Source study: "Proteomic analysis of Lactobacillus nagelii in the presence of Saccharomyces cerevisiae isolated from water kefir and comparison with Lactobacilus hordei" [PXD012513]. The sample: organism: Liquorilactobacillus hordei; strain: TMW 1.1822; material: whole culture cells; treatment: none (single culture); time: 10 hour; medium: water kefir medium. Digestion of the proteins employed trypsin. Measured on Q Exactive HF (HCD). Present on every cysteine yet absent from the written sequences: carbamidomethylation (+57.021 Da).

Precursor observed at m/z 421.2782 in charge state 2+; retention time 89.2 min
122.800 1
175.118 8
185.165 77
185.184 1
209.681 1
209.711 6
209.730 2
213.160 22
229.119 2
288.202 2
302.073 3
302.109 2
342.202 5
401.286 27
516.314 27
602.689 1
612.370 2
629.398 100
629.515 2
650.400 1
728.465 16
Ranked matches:
1) LVIDLIR 99%
Modifications: none; Chemical formula: C39H72N10O10; Theoretical neutral mass: 840.5433 Da; Precursor mass error: -1.7 ppm; Matched intensity: 93%; Cleavages seen: 6 of 6; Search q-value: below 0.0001; Neutral mass: 840.542 Da
Interpreted peaks: 175.118 (y1); 185.165 (a2); 213.160 (b2); 229.119 (internal ID); 288.202 (y2); 342.202 (internal IDL); 401.286 (y3); 516.314 (y4); 612.370 (y5-NH3); 629.398 (y5); 728.465 (y6)